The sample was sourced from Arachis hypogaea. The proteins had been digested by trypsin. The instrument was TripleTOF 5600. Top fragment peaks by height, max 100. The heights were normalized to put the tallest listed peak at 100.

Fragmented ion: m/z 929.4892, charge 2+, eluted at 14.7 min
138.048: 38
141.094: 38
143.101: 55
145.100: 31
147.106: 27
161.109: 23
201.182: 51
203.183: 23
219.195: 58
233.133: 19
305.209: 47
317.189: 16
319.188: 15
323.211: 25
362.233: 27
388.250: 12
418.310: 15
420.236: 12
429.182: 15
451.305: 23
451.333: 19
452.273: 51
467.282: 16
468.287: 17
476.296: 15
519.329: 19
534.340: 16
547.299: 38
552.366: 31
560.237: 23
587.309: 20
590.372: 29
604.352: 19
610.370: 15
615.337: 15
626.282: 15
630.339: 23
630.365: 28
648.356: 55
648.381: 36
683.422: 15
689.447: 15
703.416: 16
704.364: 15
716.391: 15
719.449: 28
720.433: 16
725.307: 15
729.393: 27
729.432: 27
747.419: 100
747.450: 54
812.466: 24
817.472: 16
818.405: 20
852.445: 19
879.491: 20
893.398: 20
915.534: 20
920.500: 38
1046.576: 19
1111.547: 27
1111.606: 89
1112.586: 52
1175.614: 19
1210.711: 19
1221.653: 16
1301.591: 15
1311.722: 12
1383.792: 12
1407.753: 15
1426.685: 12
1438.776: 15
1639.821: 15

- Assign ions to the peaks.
  b1+ at 362.233; int(PAME) at 429.182; a3+ at 519.329; y7-H2O++ at 547.299; y2+ at 552.366; b4-H2O+ at 630.339; b4+ at 648.356; b5-H2O+ at 729.432; b5+ at 747.419; b7+ at 915.534; p-H2O++ at 920.500; b8+ at 1046.576; b9+ at 1175.614

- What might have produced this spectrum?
  [+304.2054]-GNATVPAMEMTK[+304.2054]
Probability: 0.98